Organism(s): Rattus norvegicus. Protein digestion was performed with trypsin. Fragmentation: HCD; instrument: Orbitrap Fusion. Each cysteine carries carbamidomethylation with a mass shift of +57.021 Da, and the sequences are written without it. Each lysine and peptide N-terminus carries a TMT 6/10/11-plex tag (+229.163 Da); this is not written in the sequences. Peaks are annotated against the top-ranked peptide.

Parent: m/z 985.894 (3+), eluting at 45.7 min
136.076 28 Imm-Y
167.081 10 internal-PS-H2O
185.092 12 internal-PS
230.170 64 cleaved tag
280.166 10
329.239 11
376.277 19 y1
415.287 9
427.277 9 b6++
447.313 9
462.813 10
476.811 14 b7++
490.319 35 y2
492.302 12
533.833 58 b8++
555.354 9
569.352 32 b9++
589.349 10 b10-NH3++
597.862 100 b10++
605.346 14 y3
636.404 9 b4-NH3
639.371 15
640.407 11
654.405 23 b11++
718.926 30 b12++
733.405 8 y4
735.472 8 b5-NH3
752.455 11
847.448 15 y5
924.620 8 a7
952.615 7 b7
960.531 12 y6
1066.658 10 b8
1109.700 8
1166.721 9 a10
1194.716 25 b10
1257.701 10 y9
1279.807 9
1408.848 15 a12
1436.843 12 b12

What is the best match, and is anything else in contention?
1) ARPVVTVNAGLEVYPSILNQDNK (prob. 0.99)

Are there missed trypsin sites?
No site was missed.

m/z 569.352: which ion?
That's b9++ at m/z 569.352, in other words the first 9 residues (ARPVVTVNA), charge 2+.

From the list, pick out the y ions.
y1, y2, y3, y4, y5, y6 and y9.

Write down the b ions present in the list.
b6, b7, b8, b9, b10, b11 and b12.